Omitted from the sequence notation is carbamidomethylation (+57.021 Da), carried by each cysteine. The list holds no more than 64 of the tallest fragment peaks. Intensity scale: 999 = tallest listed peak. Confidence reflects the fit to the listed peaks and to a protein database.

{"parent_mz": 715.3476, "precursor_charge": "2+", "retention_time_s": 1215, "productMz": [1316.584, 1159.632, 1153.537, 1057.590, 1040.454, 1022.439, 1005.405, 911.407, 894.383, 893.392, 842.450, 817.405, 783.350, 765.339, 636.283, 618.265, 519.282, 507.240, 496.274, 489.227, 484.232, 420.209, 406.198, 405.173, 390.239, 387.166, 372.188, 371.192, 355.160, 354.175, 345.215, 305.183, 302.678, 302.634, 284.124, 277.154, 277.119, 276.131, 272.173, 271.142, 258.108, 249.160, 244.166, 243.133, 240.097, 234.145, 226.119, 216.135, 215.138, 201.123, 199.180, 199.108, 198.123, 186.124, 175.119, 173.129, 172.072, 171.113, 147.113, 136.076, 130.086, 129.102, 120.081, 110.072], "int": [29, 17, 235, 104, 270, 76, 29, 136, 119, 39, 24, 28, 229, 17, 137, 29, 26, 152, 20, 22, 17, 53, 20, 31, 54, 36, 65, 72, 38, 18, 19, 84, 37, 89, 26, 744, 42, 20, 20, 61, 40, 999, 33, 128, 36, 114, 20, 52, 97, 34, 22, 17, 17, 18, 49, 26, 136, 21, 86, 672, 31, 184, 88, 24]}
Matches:
1. LYIEQFESDASK (prob. 0.99)
Modifications: none; Monoisotopic mass: 1428.6773 Da; Precursor error: +2.4 ppm; Share of listed intensity explained: 81%; From protein: phosphoglucomutase (alpha-D-glucose-1,6-bisphosphate-dependent) (LOC100838190, A0A0Q3JDL9); Protein positions: 552-563; Taxon: Brachypodium distachyon; Precursor neutral mass: 1428.681 Da
Peak identities: 147.11 y1 +K; 234.15 y2 +S; 305.18 y3 +A; 420.21 y4 +D; 507.24 y5 +S; 636.28 y6 +E; 783.35 y7 +F; 911.41 y8 +Q; 1040.45 y9 +E; 1153.54 y10 +I; 277.15 b2 +LY; 390.24 b3 +I; 519.28 b4 +E; 129.10 y1-H2O; 130.09 y1-NH3; 216.14 y2-H2O; 489.23 y5-H2O; 765.34 y7-H2O; 893.39 y8-H2O; 894.38 y8-NH3; 1022.44 y9-H2O; 249.16 a2; 215.14 int. IE-CO; 240.10 int. EQ-H2O; 243.13 int. IE; 258.11 int. EQ; 277.12 int. FE; 371.19 int. IEQ; 406.20 int. YIE; 120.08 imm. F; 136.08 imm. Y

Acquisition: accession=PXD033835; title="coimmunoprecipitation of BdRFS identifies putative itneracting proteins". Source organism: Brachypodium distachyon. Conditions of this sample: material: leaf; health: healthy; extract: co-immunoprecipitation eluate, in-gel trypsin digest. Proteins were proteolysed with trypsin. Note that the data were acquired on Q Exactive HF with HCD fragmentation.